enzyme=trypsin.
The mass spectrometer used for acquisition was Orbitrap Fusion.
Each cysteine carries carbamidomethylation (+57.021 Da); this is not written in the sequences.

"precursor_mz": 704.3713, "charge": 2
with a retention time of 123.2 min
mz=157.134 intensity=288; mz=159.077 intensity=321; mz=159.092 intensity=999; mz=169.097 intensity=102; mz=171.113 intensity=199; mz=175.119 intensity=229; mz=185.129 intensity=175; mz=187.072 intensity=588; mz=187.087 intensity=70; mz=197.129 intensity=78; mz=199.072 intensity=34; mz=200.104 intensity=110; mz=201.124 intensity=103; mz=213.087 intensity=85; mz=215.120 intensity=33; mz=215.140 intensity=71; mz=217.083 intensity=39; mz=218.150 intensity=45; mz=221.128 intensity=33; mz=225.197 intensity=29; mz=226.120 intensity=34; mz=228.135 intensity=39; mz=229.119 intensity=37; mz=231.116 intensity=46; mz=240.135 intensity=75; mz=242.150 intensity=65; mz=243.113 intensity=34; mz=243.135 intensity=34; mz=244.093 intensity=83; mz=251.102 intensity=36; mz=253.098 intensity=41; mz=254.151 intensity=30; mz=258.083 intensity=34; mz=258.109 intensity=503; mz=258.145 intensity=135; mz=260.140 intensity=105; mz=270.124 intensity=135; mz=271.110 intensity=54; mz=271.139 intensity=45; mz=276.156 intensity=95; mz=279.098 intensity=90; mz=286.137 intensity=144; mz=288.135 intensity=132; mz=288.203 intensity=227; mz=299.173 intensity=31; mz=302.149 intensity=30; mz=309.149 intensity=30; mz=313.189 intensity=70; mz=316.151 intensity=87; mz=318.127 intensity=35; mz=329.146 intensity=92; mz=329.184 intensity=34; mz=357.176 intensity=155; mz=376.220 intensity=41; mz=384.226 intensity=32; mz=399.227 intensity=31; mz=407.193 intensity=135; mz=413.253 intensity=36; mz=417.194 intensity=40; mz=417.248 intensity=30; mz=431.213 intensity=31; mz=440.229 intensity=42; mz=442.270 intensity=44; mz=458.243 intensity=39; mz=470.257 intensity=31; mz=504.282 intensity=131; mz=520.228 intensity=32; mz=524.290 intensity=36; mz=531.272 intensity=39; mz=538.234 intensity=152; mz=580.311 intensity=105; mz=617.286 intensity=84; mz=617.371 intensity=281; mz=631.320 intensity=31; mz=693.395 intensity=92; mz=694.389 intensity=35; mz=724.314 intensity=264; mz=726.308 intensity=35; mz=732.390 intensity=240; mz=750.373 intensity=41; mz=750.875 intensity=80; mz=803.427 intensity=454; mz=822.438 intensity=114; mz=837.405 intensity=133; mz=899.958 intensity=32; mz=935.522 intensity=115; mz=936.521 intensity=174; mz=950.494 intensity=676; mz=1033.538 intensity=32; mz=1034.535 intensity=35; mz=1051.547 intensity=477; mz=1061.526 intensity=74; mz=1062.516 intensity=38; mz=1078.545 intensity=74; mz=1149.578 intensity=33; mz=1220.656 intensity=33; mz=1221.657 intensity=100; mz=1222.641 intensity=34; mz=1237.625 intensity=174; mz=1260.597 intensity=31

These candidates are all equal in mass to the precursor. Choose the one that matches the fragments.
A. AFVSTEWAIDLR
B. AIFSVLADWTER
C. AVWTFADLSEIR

Answer: C, AVWTFADLSEIR.

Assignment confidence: 0.90
Annotation:
- immonium W, 159.092
- b2, 171.113
- y1, 175.119
- y2, 288.203
- internal DLS, 316.151
- y3, 417.248
- b4-H2O, 440.229
- b4, 458.243
- y4, 504.282
- y5, 617.371
- y6, 732.390
- y7, 803.427
- y8, 950.494
- y9-H2O, 1033.538
- y9-H2O iso1, 1034.535
- y9, 1051.547
- y10, 1237.625
Looks chimeric with: DAAAQLIWMMEK [z=2] - b2 187.072, b3 258.109, y2 276.156, b4 329.146, y4 538.234, y5 724.314, y6 837.405, y8 1078.545, y9 1149.578